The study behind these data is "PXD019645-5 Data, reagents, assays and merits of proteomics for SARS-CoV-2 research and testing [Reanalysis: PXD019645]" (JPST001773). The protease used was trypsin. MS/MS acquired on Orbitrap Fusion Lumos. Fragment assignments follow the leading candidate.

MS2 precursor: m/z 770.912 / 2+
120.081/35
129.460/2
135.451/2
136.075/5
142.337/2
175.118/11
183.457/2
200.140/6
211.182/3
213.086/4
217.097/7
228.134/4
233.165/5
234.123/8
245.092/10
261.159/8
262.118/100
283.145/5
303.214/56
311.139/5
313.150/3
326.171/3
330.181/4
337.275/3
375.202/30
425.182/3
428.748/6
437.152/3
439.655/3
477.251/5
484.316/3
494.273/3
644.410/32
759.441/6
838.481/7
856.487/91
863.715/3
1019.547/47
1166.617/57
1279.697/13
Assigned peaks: 175.118 y1 +R, 303.214 y2 +K, 644.410 y5 +LID, 759.441 y6 +D, 856.487 y7 +P, 428.748 y7^2+, 1019.547 y8 +Y, 1166.617 y9 +F, 1279.697 y10 +I, 262.118 b2 +FN, 375.202 b3 +I, 838.481 y7-H2O, 245.092 b2-NH3, 234.123 a2, 200.140 int NI-CO, 213.086 int PD, 228.134 int NI, 233.165 int IF-CO, 261.159 int IF, 283.145 int FY-CO, 311.139 int FY, 326.171 int PDL, 120.081 imm. F, 136.075 imm. Y
Hits:
* FNIFYPDLIDKR (high)
Molecular formula: C74H109N17O19 | Monoisotopic mass: 1539.8086 Da | Explained intensity: 91% | Neutral mass: 1539.809 Da | Order not fixed by the main ion series: F1-N2, L8-D10